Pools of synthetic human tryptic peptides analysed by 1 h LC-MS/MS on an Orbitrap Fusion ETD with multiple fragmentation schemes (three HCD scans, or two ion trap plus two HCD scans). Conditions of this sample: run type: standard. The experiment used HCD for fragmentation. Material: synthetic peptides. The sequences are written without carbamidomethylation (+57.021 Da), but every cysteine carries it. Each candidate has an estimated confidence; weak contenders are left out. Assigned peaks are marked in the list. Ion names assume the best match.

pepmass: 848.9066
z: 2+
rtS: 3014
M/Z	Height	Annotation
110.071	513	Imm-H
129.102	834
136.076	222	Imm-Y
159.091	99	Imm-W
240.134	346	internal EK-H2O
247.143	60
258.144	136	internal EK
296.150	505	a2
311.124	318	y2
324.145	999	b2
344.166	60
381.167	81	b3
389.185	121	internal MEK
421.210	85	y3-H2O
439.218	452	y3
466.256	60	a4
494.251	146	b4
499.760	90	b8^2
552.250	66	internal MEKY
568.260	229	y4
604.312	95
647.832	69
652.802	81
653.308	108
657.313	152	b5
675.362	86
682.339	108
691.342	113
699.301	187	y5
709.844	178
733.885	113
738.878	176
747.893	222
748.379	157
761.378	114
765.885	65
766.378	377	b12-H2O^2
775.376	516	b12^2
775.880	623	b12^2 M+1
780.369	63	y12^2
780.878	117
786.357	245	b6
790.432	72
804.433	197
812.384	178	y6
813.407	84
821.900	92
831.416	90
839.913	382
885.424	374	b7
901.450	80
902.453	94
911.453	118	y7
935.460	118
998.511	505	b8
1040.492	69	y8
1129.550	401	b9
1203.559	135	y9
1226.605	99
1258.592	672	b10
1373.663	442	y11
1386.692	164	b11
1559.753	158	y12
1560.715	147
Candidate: HWGLYEVLMEKYE
Probability: 99%
Alternative assignments: none close
Precursor error: +1.2 ppm | Share of listed intensity explained: 70%